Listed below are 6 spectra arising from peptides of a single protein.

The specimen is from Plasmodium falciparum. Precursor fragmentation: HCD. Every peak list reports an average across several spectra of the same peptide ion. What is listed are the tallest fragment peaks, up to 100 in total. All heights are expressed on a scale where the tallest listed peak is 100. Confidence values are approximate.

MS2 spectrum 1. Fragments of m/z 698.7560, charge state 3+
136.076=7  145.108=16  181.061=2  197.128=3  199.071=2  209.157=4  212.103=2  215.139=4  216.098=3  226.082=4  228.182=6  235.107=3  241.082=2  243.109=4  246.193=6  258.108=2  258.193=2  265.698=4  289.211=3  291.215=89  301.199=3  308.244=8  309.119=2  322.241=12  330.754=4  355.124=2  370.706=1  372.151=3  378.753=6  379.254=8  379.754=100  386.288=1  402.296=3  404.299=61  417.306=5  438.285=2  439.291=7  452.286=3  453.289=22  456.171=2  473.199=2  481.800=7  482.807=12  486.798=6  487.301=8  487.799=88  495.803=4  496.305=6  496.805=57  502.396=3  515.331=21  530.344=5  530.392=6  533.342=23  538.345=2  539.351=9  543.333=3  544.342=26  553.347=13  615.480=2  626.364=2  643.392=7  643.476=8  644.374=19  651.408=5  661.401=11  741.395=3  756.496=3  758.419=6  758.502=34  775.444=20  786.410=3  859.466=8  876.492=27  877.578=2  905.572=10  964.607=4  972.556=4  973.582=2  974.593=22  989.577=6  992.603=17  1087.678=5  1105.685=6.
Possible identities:
1. (itraq4)-K(itraq4)LLDFSLLTNQEIK(itraq4) [firm, 99%]
Peak labels:
145.108 → intact tag
197.128 → int. LT-H2O
209.157 → b1²⁺
215.139 → int. LT
216.098 → int. TN
235.107 → int. FS
243.109 → int. NQ
258.108 → int. QE
265.698 → b2²⁺
291.215 → y1
322.241 → b3²⁺
372.151 → int. NQE
379.754 → b4²⁺
386.288 → y2-H2O
404.299 → y2
417.306 → b1
453.289 → b5²⁺
473.199 → int. TNQE
487.799 → b6-H2O²⁺
496.805 → b6²⁺
502.396 → a2
515.331 → y3-H2O
530.392 → b2
533.342 → y3
544.342 → b7-H2O²⁺
553.347 → b7²⁺
615.480 → a3
643.392 → y4-H2O
643.476 → b3
644.374 → y4-NH3
651.408 → b9-H2O²⁺
661.401 → y4
758.419 → y5-NH3
758.502 → b4
775.444 → y5
859.466 → y6-NH3
876.492 → y6
877.578 → a5
905.572 → b5
964.607 → a6
972.556 → y7-NH3
974.593 → b6-H2O
989.577 → y7
992.603 → b6
1087.678 → b7-H2O
1105.685 → b7

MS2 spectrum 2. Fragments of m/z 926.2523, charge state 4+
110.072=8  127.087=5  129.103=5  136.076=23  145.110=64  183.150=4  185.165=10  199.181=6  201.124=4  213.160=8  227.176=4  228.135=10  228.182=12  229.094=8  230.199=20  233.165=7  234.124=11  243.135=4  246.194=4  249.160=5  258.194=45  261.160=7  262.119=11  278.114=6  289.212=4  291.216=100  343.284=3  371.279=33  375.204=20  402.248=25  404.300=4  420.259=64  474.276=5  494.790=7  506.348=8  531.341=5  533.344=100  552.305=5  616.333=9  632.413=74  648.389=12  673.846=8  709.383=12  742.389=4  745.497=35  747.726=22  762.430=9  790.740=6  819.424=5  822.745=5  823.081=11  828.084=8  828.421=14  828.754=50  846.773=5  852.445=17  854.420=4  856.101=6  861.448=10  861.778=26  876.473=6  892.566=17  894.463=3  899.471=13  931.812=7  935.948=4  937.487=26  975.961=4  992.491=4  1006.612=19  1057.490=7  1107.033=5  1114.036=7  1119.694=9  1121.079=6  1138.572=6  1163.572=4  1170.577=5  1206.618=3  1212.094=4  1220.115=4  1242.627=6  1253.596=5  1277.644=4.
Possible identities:
1. (itraq4)-IIYNNNFDDVNK(itraq4)K(itraq4)DDENVLNFLVLEK(itraq4) [firm, 99%]
Peak labels:
136.076 → Y immonium
145.110 → intact tag
185.165 → int. VL-CO
213.160 → int. VL
228.135 → int. LN
229.094 → int. NN
230.199 → a1
233.165 → int. FL-CO
234.124 → int. NF-CO
243.135 → int. LE
258.194 → b1
261.160 → int. FL
262.119 → int. NF
278.114 → int. YN
291.216 → y1
343.284 → a2
371.279 → b2
375.204 → int. LNF
402.248 → y2-H2O
420.259 → y2
474.276 → int. VLNF
506.348 → a3
533.344 → y3
632.413 → y4
648.389 → b4
709.383 → b14³⁺
745.497 → y5
747.726 → b15³⁺
762.430 → b5
790.740 → b16³⁺
828.754 → b17³⁺
861.448 → b12-NH3²⁺
861.778 → b18³⁺
876.473 → b6
892.566 → y6
899.471 → b19³⁺
937.487 → b20³⁺
1006.612 → y7
1119.694 → y8
1121.079 → b15²⁺
1138.572 → b8
1242.627 → b17²⁺
1253.596 → b9

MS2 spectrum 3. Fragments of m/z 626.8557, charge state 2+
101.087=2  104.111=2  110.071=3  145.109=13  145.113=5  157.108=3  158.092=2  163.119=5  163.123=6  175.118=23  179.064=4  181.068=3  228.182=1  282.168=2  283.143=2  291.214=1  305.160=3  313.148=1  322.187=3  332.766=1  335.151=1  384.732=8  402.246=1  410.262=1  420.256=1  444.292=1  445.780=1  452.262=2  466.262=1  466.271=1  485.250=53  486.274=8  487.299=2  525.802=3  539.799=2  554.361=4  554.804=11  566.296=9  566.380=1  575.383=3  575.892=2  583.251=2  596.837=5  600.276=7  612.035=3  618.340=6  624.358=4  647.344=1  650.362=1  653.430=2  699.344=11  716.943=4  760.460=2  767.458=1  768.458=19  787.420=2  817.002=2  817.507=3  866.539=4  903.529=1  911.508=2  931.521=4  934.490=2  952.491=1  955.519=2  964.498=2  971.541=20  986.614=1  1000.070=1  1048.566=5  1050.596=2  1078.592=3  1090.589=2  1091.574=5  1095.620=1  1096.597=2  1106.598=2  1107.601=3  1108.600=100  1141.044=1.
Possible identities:
1. (itraq4)-HK(itraq4)VDYFR [firm, 99%]
Peak labels:
110.071 → H immonium
145.109 → intact tag
157.108 → y1-H2O
158.092 → y1-NH3
175.118 → y1
282.168 → b1
305.160 → y2-NH3
322.187 → y2
384.732 → b4²⁺
466.262 → b5²⁺
485.250 → y3
486.274 → y6²⁺
487.299 → int. K(itraq4)VD
539.799 → b6²⁺
554.361 → b2
583.251 → y4-NH3
600.276 → y4
618.340 → p-NH3²⁺
650.362 → int. K(itraq4)VDY
653.430 → b3
699.344 → y5
768.458 → b4
903.529 → a5
931.521 → b5
971.541 → y6
1050.596 → a6
1078.592 → b6

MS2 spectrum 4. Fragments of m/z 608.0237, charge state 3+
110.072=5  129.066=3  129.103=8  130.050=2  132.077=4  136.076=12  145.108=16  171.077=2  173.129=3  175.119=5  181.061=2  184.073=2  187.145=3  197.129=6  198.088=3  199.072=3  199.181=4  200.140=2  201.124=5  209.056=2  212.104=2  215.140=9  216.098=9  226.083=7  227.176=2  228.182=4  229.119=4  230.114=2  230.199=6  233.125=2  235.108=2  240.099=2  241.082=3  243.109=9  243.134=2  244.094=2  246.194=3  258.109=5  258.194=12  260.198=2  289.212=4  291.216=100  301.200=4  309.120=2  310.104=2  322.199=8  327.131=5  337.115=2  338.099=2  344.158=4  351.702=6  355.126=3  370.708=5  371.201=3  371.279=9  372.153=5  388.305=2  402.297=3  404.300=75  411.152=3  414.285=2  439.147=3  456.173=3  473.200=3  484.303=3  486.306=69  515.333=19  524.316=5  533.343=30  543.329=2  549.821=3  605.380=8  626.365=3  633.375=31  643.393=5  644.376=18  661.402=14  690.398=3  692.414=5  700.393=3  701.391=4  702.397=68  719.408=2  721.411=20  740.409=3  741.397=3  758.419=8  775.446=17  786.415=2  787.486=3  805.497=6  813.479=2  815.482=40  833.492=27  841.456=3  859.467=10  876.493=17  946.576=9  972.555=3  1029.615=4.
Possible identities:
1. (itraq4)-LLDFSLLTNQEIK(itraq4) [firm, 99%]
Peak labels:
145.108 → intact tag
173.129 → int. SL-CO
187.145 → int. LT-CO
197.129 → int. LT-H2O
198.088 → int. TN-H2O
199.181 → int. LL-CO
201.124 → int. SL
215.140 → int. LT
216.098 → int. TN
227.176 → int. LL
229.119 → int. LD
230.114 → int. QE-CO
230.199 → a1
235.108 → int. FS
240.099 → int. QE-H2O
243.109 → int. NQ
243.134 → int. EI
258.109 → int. QE
258.194 → b1
291.216 → y1
322.199 → y4-H2O²⁺
344.158 → int. TNQ
371.279 → b2
372.153 → int. NQE
404.300 → y2
473.200 → int. TNQE
486.306 → b3
515.333 → y3-H2O
533.343 → y3
605.380 → a4
633.375 → b4
643.393 → y4-H2O
644.376 → y4-NH3
661.402 → y4
702.397 → b5-H2O
758.419 → y5-NH3
775.446 → y5
805.497 → a6
815.482 → b6-H2O
833.492 → b6
859.467 → y6-NH3
876.493 → y6
946.576 → b7
972.555 → y7-NH3
1029.615 → b8-H2O

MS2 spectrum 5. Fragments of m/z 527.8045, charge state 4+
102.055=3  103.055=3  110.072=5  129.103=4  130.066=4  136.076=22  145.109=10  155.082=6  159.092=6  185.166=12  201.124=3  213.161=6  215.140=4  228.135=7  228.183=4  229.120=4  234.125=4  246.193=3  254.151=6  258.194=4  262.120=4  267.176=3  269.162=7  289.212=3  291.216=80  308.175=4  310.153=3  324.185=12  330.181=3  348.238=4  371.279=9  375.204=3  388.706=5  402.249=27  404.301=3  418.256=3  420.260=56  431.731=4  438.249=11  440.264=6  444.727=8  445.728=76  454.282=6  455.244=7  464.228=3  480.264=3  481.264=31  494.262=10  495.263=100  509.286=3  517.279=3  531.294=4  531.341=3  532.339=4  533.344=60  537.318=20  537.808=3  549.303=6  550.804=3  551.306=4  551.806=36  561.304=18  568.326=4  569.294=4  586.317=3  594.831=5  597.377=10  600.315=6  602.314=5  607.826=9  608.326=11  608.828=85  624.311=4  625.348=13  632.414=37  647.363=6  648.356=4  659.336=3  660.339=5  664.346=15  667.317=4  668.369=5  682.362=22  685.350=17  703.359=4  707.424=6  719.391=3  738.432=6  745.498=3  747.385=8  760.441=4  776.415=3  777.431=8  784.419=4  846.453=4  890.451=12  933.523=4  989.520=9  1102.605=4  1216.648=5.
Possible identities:
1. (itraq4)-K(itraq4)DDENVLNFLVLEK(itraq4) [firm, 99%]
Peak labels:
102.055 → E immonium
145.109 → intact tag
185.166 → int. VL-CO
213.161 → int. VL
228.135 → int. LN
234.125 → int. NF-CO
262.120 → int. NF
267.176 → y3²⁺
291.216 → y1
324.185 → b3²⁺
375.204 → int. LNF
388.706 → b4²⁺
402.249 → y2-H2O
420.260 → y2
445.728 → b5²⁺
495.263 → b6²⁺
532.339 → b2
533.344 → y3
551.806 → b7²⁺
600.315 → b8-NH3²⁺
608.828 → b8²⁺
632.414 → y4
647.363 → b3
648.356 → b3 13C
682.362 → b9²⁺
745.498 → y5
776.415 → b4
846.453 → y13²⁺
890.451 → b5
989.520 → b6
1102.605 → b7
1216.648 → b8

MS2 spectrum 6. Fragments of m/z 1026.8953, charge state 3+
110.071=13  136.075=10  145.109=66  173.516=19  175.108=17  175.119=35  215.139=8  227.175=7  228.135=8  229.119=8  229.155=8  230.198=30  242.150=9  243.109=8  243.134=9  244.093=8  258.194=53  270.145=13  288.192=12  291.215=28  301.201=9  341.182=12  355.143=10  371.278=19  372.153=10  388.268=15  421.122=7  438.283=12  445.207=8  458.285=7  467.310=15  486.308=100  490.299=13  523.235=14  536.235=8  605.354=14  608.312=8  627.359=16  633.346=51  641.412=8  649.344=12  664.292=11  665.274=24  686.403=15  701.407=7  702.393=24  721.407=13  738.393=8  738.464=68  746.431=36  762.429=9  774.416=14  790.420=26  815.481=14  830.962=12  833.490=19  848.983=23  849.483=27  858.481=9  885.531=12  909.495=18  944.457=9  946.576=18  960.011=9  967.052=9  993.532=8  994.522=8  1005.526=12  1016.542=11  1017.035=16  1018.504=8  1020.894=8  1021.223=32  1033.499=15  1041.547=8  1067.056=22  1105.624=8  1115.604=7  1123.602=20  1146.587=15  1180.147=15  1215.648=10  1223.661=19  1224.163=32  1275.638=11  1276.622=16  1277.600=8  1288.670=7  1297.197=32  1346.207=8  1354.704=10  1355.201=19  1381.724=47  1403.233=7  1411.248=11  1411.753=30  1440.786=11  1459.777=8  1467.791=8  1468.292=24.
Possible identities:
1. (itraq4)-LLDFSLLTNQEIK(itraq4)ELNEYHTTIR [firm, 99%]
Peak labels:
110.071 → H immonium
136.075 → Y immonium
145.109 → intact tag
175.119 → y1
230.198 → a1
258.194 → b1
371.278 → b2
372.153 → int. NQE
486.308 → b3
490.299 → y4
627.359 → y5
702.393 → b5-H2O
774.416 → y11²⁺
790.420 → y6
815.481 → b6-H2O
830.962 → y12²⁺
833.490 → b6
946.576 → b7
967.052 → b14²⁺
1016.542 → y15²⁺
1017.035 → y15²⁺ 13C
1020.894 → p-H2O³⁺
1021.223 → p-NH3³⁺
1033.499 → y8
1067.056 → y16²⁺
1123.602 → y17²⁺
1146.587 → y9
1180.147 → y18²⁺
1223.661 → y19²⁺
1224.163 → y19²⁺ 13C
1275.638 → y10
1276.622 → y10 13C
1288.670 → y20-NH3²⁺
1297.197 → y20²⁺
1346.207 → y21-NH3²⁺
1354.704 → y21²⁺
1355.201 → y21²⁺ 13C
1411.248 → y22²⁺
1411.753 → y22²⁺ 13C

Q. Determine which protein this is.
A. Aminopeptidase P (APP, A0A144A2H0).

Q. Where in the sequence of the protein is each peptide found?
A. IIYNNNFDDVNKKDDENVLNFLVLEK (269-294), KDDENVLNFLVLEK (281-294), HKVDYFR (520-526), KLLDFSLLTNQEIK (720-733), LLDFSLLTNQEIK (721-733), LLDFSLLTNQEIKELNEYHTTIR (721-743).

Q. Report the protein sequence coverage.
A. Covered: 57 of 777 residues = 7%.